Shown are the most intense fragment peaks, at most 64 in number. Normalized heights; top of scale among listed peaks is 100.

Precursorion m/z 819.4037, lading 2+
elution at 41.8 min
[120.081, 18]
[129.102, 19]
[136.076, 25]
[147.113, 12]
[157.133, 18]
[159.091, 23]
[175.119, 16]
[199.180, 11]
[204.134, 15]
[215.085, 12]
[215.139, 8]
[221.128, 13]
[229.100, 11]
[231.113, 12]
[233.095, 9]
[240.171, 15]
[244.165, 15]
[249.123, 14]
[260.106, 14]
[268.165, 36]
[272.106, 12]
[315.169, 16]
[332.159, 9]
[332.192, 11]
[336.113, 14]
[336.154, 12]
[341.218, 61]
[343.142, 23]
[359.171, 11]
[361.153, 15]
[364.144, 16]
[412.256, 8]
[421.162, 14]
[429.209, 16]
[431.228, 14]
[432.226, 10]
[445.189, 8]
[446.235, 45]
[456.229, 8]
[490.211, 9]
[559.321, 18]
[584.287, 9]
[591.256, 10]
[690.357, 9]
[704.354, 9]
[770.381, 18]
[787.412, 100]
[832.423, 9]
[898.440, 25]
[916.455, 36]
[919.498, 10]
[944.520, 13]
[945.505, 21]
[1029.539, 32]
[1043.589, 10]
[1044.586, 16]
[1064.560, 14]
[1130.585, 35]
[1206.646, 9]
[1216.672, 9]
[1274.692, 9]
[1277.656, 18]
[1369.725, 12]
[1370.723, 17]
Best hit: AGMTFTIEPMINQGK - confident, 99%
Chemical formula: C71H116N18O22S2 | Monoisotopic mass: 1636.7953 Da | Backbone bonds with an ion: 12 of 14 | Order not fixed by the main ion series: A1-M3
Assignments: Imm-F (120.08); y1-18 (129.10); y1 (147.11); y2 (204.13); internal-MT-18 (215.09); internal-TI (215.14); internal-TF-28 (221.13); internal-PM (229.10); internal-TF-18 (231.11); internal-MT (233.10); internal-TF (249.12); b3 (260.11); y3-17 (315.17); y3 (332.19); b4-18 (343.14); b4 (361.15); y4-17 (429.21); y4 (446.24); internal-PMIN (456.23); b5-18 (490.21); y5 (559.32); internal-PMINQ (584.29); b6-18 (591.26); y6 (690.36); y7-17 (770.38); y7 (787.41); y8-18 (898.44); y8 (916.46); y9 (1029.54); y10 (1130.59); y11 (1277.66)
Apparently also in the isolation window: YGDWAVIQEYAPPK (2+, m/z 818.90): y2 (244.17); y3 (341.22); y4 (412.26); y7 (832.42); y8 (945.51)

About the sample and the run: The peptides result from digestion with trypsin. For these measurements the instrument was Q Exactive.